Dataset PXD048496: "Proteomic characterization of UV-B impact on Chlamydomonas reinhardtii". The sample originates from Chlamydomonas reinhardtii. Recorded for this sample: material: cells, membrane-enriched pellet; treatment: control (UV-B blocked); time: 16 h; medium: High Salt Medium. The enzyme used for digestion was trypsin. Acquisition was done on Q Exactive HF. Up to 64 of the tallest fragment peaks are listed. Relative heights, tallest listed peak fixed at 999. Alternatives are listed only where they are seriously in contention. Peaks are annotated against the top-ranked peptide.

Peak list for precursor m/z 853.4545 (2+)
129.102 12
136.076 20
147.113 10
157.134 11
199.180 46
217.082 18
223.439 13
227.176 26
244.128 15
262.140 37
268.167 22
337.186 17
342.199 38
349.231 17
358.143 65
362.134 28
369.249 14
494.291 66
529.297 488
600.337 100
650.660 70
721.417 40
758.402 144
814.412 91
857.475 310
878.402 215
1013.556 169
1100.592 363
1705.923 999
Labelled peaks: 147.11 y1 +K; 262.14 y2 +D; 529.30 y5 +PAV; 600.34 y6 +A; 758.40 y8 +GT; 857.48 y9 +V; 1013.56 y11 +GV; 1100.59 y12 +S; 227.18 b2 +LL; 342.20 b3 +D; 129.10 y1-18; 244.13 y2-18; 199.18 a2; 217.08 int. DT; 268.17 int. PAV; 136.08 imm Y
Ranking:
1. LLDTYSGVVGTAPAVDK - 0.99
Theoretical neutral mass: 1704.8934 Da
Precursor mass error: +0.6 ppm
Backbone bonds with an ion: 10 of 16
Protein: U3 small nucleolar RNA-associated protein 15 C-terminal domain-containing protein (CHLRE_03g196850v5, A0A2K3DYQ4)
Position in protein: 469-485
Taxon: Chlamydomonas reinhardtii
Residues whose order the peaks leave open: T4-Y5, G7-V8, G10-T11, P13-V15